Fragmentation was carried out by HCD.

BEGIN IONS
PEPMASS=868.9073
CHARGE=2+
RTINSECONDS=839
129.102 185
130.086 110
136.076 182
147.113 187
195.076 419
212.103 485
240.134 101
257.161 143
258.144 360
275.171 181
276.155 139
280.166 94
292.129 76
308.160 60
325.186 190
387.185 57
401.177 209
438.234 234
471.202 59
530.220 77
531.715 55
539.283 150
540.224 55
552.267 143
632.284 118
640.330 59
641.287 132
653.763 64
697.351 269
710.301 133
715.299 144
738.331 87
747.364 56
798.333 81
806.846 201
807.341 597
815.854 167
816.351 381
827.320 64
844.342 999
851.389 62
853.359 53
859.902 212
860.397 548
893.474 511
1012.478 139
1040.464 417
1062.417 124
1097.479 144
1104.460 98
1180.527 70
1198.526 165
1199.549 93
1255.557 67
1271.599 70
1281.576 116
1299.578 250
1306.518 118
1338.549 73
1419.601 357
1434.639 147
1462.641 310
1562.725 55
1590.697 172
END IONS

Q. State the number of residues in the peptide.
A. 15 residues.

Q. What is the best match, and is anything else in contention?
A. REDENAEPVGTTYQK (confidence 0.99)

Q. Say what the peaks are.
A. 147.113: y1, 275.171: y2, 438.234: y3, 539.283: y4, 640.330: y5, 697.351: y6, 893.474: y8, 401.177: b3, 530.220: b4, 715.299: b6, 844.342: b7, 471.202: b8^2+, 1040.464: b9, 1097.479: b10, 1198.526: b11, 1299.578: b12, 1462.641: b13, 1590.697: b14, 129.102: y1-H2O, 130.086: y1-NH3, 257.161: y2-H2O, 258.144: y2-NH3, 1434.639: y13-NH3, 827.320: b7-NH3, 1180.527: b11-H2O, 1281.576: b12-H2O, 641.287: b12-H2O^2+, 816.351: a7, 859.902: p-H2O^2+, 860.397: p-NH3^2+, 292.129: int YQ, 136.076: immonium Y

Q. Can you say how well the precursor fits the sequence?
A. m/z calculated: 868.9079. Resulting error: -0.7 ppm.

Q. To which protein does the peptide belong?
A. Drebrin (DBN1, Q16643), residues 151 to 165.

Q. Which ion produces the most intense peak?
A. m/z 844.342 is identified as b7, representing the first 7 residues (REDENAE), charge 1+.

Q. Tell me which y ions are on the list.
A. y1, y2, y3, y4, y5, y6 and y8.